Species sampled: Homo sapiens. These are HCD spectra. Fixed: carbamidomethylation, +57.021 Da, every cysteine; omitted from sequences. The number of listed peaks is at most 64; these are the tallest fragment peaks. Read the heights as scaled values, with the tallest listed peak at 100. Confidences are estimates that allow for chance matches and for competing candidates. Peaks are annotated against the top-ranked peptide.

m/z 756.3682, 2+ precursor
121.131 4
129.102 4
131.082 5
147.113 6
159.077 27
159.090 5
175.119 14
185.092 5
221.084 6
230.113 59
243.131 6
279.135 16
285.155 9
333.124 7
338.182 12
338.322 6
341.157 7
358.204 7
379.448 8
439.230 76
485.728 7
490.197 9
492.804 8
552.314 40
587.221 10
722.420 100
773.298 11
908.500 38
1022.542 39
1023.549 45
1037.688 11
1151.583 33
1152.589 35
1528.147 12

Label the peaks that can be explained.
175.119 y1 +R | 338.182 y2 +Y | 439.230 y3 +T | 552.314 y4 +I | 722.420 y6 +GL | 908.500 y7 +W | 1022.542 y8 +N | 1151.583 y9 +E | 159.077 b2 +TG | 230.113 b3 +A | 490.197 b5 +ME | 773.298 b7-NH3 | 131.082 a2 | 159.090 immonium W | 1023.549 y8 isotope | 1152.589 y9 isotope

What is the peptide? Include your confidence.
TGAMENWGLITYR, 99%

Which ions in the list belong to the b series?
b2, b3 and b5.

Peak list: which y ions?
y1, y2, y3, y4, y6, y7, y8 and y9.

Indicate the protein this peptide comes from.
Glutamyl aminopeptidase (ENPEP, Q07075), residues 356 to 368.